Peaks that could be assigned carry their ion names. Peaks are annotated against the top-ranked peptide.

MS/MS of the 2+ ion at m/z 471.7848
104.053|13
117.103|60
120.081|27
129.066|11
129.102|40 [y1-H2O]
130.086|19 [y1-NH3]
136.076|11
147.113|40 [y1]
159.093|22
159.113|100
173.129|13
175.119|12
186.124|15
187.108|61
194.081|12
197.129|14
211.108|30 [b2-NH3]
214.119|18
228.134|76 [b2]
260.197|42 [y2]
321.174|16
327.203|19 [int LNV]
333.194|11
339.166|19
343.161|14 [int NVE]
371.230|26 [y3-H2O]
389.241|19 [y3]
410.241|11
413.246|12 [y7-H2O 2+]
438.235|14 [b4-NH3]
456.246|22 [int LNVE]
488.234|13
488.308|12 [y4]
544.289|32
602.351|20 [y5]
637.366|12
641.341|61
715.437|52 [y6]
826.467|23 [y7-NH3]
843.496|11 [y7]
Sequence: VQLNVELK
Reliability: 0.99
Modified residues: none | Chemical formula: C42H75N11O13 | Precursor error: +0.5 ppm | Intensity explained: 46% | Bonds covered: 7 of 7 | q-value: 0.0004 | Source protein: Staphylococcal nuclease domain-containing protein 1 (Tudor-SN, Q9W0S7) | Organism: Drosophila melanogaster

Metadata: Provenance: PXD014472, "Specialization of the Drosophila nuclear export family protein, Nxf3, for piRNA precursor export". Sample from Drosophila melanogaster. The study asks how piRNA precursors from dual-strand clusters in Drosophila ovaries are exported from the nucleus, and identifies Bootlegger and Nxf3 as required factors. Nxf3 was immunoprecipitated from wild-type ovaries and its co-purifying proteins were identified by mass spectrometry. The sample: strain: w1118; material: ovary; genotype: wild type (control); time: 3-5 days old; treatment: Nxf3 immunoprecipitation; extract: anti-Nxf3 immunoprecipitate, on-bead trypsin digest. The digesting enzyme was trypsin. Acquisition: HCD on Q Exactive HF.